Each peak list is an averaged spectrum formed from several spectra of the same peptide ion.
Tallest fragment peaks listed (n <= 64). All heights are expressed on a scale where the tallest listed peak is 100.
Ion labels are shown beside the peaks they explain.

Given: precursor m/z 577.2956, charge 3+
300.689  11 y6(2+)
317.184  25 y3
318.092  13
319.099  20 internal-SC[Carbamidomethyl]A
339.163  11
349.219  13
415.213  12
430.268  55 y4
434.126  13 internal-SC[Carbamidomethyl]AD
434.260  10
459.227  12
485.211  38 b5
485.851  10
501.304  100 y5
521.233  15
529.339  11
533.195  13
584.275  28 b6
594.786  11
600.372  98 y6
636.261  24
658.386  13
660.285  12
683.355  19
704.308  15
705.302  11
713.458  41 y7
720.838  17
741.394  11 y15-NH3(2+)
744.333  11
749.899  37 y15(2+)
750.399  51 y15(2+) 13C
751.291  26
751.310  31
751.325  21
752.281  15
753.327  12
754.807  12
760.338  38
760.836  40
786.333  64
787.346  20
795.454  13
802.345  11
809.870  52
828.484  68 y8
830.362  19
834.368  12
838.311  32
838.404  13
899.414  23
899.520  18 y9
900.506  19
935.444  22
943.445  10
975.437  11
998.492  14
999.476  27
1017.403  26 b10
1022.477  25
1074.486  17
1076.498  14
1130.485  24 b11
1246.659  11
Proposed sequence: AC[Carbamidomethyl]PGVVSC[Carbamidomethyl]ADIVALAAR
Confidence: very high, 99%
Alternative assignments: none
Cleavages seen: 10 of 16; Order taken from the database: A1-C2, P3-V5, S7-C8, A15-R17

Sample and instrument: Source organism: Zea mays. The fragments were produced by CID.